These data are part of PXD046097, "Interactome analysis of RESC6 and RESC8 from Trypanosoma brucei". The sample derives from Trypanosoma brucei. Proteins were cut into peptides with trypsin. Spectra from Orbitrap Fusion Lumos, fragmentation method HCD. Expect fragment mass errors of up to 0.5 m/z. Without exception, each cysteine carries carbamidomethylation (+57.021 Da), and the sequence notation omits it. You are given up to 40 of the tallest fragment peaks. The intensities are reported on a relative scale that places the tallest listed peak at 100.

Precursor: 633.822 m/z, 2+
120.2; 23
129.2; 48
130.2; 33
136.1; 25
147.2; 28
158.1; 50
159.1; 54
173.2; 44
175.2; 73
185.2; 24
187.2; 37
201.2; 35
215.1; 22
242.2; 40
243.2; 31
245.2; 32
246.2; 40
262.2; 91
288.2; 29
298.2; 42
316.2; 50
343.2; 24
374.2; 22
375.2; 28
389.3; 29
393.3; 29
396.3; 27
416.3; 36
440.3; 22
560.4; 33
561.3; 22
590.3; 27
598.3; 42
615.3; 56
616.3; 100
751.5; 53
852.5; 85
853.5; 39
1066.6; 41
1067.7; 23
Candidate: VTDVTGYDALGR
Certainty: near certain, 99%
Runners-up: none in contention
Explained intensity: 38% | Bonds covered: 6 of 11 | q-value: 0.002 | Source protein: FAD/NAD(P)-binding domain-containing protein (Tb07.5F10.130, Q57UR1) | Species: Trypanosoma brucei | Residues the ladder does not order: V1-T2, G6-D8, A9-G11
Peak annotations: {"immonium Y": 136.1, "a2": 173.2, "y1": 175.2, "b2": 201.2, "y2-NH3": 215.1, "a3": 288.2, "b3-H2O": 298.2, "b3": 316.2, "y4": 416.3, "y7": 751.5, "y8": 852.5, "y8 isotope": 853.5, "y10": 1066.6, "y10 isotope": 1067.7}